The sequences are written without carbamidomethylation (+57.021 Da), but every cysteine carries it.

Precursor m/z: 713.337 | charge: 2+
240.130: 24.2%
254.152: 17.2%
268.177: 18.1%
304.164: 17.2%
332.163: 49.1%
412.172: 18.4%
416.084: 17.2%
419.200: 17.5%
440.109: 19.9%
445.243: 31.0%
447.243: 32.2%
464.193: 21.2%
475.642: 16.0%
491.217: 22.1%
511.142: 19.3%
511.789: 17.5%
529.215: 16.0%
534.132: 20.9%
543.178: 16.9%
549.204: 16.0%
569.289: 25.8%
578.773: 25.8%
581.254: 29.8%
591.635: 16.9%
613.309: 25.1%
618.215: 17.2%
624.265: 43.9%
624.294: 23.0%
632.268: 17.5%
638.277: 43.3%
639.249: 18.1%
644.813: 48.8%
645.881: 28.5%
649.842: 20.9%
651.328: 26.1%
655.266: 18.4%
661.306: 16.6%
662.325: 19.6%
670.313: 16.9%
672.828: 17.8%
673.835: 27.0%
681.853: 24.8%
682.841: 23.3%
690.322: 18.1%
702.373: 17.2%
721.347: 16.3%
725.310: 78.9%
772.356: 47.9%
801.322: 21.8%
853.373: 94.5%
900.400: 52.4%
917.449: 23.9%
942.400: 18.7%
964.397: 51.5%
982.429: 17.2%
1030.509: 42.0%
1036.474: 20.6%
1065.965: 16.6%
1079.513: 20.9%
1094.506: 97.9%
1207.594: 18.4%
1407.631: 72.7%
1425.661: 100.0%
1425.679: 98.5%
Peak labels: [(638.28, "y_5"), (725.31, "y_6"), (853.37, "y_7"), (491.22, "y_8(2+)"), (1094.51, "y_9"), (1207.59, "y_10"), (332.16, "b_3"), (445.24, "b_4"), (964.40, "y_8-NH3"), (1030.51, "y_9-CH4SO"), (900.40, "b_8-NH3"), (304.16, "a_3"), (1425.66, "precursor")]
Peptide candidates: {"M(+15.99)ALLQQSESQM(+15.99)K": "99%"}
Bonds covered: 6 of 11
Protein match: Moesin-like isoform X1 (LOC113091339, A0A6P6NVC3)
Position in protein: 401-412
Observed mass: 1424.659 Da

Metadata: Protein cleavage by trypsin. Acquisition instrument: timsTOF Pro.